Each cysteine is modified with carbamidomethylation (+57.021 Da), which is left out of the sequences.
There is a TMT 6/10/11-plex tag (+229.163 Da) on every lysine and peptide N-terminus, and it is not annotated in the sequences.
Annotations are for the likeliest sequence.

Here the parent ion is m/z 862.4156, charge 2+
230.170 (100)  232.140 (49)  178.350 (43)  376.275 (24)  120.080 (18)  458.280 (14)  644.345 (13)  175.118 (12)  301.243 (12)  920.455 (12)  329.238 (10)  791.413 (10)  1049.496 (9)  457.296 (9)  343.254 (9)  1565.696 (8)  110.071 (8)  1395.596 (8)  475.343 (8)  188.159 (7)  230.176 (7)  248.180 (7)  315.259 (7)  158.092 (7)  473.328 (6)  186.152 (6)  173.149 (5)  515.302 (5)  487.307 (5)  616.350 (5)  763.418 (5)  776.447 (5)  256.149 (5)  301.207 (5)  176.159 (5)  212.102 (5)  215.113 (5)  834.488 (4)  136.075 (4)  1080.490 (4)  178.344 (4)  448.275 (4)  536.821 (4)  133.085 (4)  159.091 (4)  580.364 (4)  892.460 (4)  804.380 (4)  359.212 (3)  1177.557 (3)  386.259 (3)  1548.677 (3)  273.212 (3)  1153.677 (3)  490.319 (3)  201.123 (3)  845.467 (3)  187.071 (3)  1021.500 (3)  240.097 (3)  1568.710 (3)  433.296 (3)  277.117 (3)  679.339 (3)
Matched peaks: 230.170 (intact tag), 232.140 (y2), 120.080 (F immonium), 644.345 (b4), 175.118 (y1), 301.243 (a1), 920.455 (b6), 329.238 (b1), 791.413 (b5), 1049.496 (b7), 1395.596 (y12), 158.092 (y1-NH3), 515.302 (b3), 487.307 (a3), 616.350 (a4), 763.418 (a5), 215.113 (y2-NH3), 1080.490 (y9), 892.460 (a6), 804.380 (y7), 1177.557 (b8), 386.259 (b2), 1021.500 (a7)
Peptide call: VGEEFEEQTVDGR
Probability correct: 0.99
Chemical formula: C70[13C]4H115N18[15N]O28
Monoisotopic mass: 1722.8263 Da
Matched intensity: 53%
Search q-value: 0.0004
Source protein: Cellular retinoic acid-binding protein 2 (CRABP2, P29373)
Protein positions: 68-80
Species: Homo sapiens
Measured neutral mass: 1722.817 Da
Order taken from the database: T9-D11

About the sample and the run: Species in the dataset: Homo sapiens and Mus musculus. The study profiles proteome, phosphoproteome and enriched kinome of estrogen receptor-positive breast cancer patient-derived xenograft tumors, including ESR1 fusion-driven models, to find kinase reprogramming that could be targeted. Tumors were compared in multiplexed TMT experiments with deep fractionation and by targeted kinobead assays. The sample: material: patient-derived xenograft tumor; clinical group: ER-positive breast cancer; fraction: 04. The protease here was trypsin. Run on LTQ Orbitrap, fragmented with HCD.